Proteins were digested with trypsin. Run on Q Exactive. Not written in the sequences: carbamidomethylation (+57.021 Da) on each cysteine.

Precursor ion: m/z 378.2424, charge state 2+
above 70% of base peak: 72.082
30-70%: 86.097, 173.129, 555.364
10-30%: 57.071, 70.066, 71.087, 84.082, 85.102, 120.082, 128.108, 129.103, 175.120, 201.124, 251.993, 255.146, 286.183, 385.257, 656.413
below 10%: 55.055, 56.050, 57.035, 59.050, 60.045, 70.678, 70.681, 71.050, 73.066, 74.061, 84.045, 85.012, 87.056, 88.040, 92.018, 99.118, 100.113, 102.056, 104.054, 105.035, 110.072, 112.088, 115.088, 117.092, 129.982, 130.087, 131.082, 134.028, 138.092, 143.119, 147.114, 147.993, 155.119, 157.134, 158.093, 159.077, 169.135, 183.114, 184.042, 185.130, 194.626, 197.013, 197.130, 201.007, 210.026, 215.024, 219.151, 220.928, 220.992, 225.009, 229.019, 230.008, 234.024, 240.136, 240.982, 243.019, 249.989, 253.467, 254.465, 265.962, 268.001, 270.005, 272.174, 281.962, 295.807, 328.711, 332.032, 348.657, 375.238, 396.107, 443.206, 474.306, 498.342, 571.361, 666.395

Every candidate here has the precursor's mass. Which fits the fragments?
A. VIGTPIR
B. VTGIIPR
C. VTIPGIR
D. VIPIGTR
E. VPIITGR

B.

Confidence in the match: almost certain, 99%
Annotation: V immonium 72.082, y(5) 555.364, L/I immonium 86.097, a(2) 173.129, y(6) 656.413, P immonium 70.066, b(2) 201.124, y(3) 385.257, y(2)-17 255.146, y(1) 175.120, y(2) 272.174, T immonium 74.061, y(4) 498.342, b(3)-18 240.136, internal-TG 159.077, R-17 immonium 112.088, internal-TG-28 131.082, b(2)-18 183.114, y(6)^2 328.711, y(1)-17 158.093